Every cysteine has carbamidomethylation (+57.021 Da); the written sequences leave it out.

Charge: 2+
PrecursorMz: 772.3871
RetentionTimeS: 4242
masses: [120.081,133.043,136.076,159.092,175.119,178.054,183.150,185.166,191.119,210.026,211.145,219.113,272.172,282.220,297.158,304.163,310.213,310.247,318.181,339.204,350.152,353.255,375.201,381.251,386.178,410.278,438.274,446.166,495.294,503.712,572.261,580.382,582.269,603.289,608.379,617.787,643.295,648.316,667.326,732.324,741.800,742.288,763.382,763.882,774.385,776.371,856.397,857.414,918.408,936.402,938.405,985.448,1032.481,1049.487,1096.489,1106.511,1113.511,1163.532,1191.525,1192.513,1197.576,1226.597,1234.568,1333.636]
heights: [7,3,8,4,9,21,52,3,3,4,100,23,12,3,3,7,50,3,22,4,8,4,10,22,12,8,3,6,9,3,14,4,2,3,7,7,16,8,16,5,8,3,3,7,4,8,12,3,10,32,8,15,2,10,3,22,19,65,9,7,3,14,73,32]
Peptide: PLVAGGICQCLAER
Posterior probability: 99%
Not ruled out: none found
Mods: only the fixed ones
Bonds covered: 11 of 13
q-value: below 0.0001
Protein match: Pulmonary surfactant-associated protein B (SFTPB, P07988)
Species: Homo sapiens
Precursor neutral mass: 1542.760 Da
Specificity: one end was not made by the enzyme
Residues the ladder does not order: P1-L2, C10-L11
Annotated peaks:
y1 175.119
y2 304.163
y3 375.201
y5 648.316
y6 776.371
y7 936.402
y8 1049.487
y9 1106.511
y10 1163.532
y10^2+ 582.269
y11 1234.568
y11^2+ 617.787
y12 1333.636
y12^2+ 667.326
b2 211.145
b3 310.213
b4 381.251
b5 438.274
b6 495.294
b7 608.379
a2 183.150
a3 282.220
a4 353.255
a5 410.278
a7 580.382
parent-H2O^2+ 763.382
parent-NH3^2+ 763.882
imm(C(cam)) 133.043

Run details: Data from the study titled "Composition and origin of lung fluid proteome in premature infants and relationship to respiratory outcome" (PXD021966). Taxonomy: Homo sapiens. Conditions of this sample: material: tracheal aspirate; clinical group: intubated premature infant with lung injury. Enzyme: trypsin. Instrument: Q Exactive; fragmentation: HCD.